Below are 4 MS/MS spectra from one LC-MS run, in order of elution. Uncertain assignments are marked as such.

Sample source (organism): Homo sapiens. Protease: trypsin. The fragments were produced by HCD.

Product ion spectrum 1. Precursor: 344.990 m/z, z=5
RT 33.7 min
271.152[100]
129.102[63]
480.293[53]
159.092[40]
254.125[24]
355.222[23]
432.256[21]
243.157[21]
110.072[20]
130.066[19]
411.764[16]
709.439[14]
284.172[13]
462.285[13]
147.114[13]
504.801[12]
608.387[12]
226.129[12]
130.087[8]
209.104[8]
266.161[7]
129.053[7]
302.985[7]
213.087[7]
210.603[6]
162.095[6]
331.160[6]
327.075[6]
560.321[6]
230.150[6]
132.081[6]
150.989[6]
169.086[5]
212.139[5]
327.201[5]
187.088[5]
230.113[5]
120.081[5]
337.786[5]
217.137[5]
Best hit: RNPDTQ(deam)WITKPVHK
How sure: probable, 85%
Alternative assignments: RNPDTQWITKPVHK selected as M+1, unlikely, 15%
Peaks accounted for (first sequence): 110.07: immonium H, 129.10: y1-H2O, 130.09: y1-NH3, 147.11: y1, 159.09: immonium W, 212.14: internal-TK-H2O, 213.09: internal-PD, 230.15: internal-TK, 243.16: a2, 254.13: b2-NH3, 266.16: y2-H2O, 271.15: b2, 284.17: y2, 327.20: internal-TKP, 355.22: y6++, 411.76: y7++, 462.29: y4-H2O, 480.29: y4, 504.80: y8++, 560.32: y9-H2O++, 608.39: y5, 709.44: y6

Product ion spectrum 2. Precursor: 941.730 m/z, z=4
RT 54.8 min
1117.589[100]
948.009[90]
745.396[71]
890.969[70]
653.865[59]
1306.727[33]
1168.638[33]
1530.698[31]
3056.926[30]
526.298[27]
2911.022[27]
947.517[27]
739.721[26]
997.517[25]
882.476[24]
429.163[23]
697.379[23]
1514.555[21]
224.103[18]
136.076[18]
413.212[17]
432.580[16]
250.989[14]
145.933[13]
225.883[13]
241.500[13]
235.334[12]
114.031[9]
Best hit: GIQNIDPESDPYVTPGSVLGGTATSPIVDTDHQLLR selected as M+1
How sure: probable, 90%
Alternative assignments: none found
Peaks accounted for: 136.08: immonium Y, 413.21: b4, 429.16: internal-DPES, 526.30: b5, 653.87: y11++, 697.38: y12++, 745.40: y22+++, 882.48: y7, 890.97: y17++, 947.52: y18++, 997.52: y8, 1117.59: y22++, 1306.73: y11

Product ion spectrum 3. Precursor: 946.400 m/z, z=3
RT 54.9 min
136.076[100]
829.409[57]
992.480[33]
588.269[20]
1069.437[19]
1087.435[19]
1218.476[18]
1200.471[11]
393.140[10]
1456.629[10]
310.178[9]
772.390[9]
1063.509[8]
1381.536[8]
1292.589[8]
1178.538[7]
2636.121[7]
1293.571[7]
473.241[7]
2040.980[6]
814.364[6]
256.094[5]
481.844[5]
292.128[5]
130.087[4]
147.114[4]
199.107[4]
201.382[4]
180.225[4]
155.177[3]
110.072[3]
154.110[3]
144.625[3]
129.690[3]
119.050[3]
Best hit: TPYTMGYGESMYYN(deam)DAYGALDYYK
How sure: likely, 70%
Alternative assignments: TPYTMGYGESMYYNDAYGALDYYK selected as M+1, unlikely, 30%
Peaks accounted for (first sequence): 130.09: y1-NH3, 136.08: immonium Y, 147.11: y1, 199.11: b2, 292.13: internal-AYG, 310.18: y2, 473.24: y3, 588.27: y4, 772.39: y6, 829.41: y7, 992.48: y8, 1063.51: y9, 1069.44: b10-H2O, 1087.44: b10, 1178.54: y10, 1200.47: b11-H2O, 1218.48: b11, 1293.57: y11, 1381.54: b12, 1456.63: y12

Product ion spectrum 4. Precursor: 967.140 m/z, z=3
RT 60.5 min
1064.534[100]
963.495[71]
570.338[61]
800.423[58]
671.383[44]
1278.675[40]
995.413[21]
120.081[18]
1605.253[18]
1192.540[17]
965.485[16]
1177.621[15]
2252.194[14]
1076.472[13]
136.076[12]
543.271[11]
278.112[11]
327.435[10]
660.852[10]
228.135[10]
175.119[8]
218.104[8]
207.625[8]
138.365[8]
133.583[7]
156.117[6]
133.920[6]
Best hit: YNQPFEDTPVVQMATLTYETPQGLR selected as M+1
How sure: probable, 90%
Alternative assignments: none found
Peaks accounted for: 120.08: immonium F, 136.08: immonium Y, 175.12: y1, 228.14: internal-VQ, 278.11: b2, 570.34: y5, 671.38: y6, 800.42: y7, 963.50: y8, 995.41: b8, 1064.53: y9, 1177.62: y10, 1278.68: y11